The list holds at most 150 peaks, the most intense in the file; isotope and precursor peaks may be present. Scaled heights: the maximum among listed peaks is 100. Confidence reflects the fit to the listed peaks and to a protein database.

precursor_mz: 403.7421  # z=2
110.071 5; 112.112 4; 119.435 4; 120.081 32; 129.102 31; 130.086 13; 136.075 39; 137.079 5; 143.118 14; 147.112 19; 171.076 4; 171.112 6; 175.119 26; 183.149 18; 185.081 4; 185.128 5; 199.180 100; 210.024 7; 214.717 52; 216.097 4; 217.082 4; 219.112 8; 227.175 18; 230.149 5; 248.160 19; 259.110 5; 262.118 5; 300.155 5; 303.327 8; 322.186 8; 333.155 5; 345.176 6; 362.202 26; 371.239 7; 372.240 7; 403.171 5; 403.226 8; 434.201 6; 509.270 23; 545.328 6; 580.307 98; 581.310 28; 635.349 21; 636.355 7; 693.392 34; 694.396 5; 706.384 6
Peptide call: LLAFNTK
How sure: high, 99%
Modified residues: none
Elemental formula: C38H63N9O10
Observed mass: 805.470 Da
Order not shown by the fragments: none
Fragment annotation: immonium F 120.08, y1-H2O 129.10, y1-NH3 130.09, y1 147.11, int(LA) 185.13, a2 199.18, int(NT) 216.10, int(AF) 219.11, b2 227.18, y2-H2O 230.15, y2 248.16, int(FN) 262.12, int(AFN) 333.16, y3-NH3 345.18, y3 362.20, int(AFNT) 434.20, y4 509.27, y5 580.31, y5 isotope 581.31, y6 693.39, y6 isotope 694.40

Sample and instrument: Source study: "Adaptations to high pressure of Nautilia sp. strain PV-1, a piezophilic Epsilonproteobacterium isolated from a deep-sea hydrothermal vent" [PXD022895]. The biological source of the sample is Nautilia sp. PV-1. The study examines how hydrostatic pressure affects protein expression in a piezophilic, thermophilic, chemolithoautotrophic deep-sea vent bacterium. Cells were grown in a high-pressure continuous culture at high pressure (20 MPa) and low pressure, and in low-pressure batch culture, and compared by label-free spectral-counting proteomics with two biological and two technical replicates. Recorded for this sample: strain: PV-1; material: cells; genome: NZ_CP026530. The enzyme used for digestion was trypsin. Data were collected on Q Exactive HF.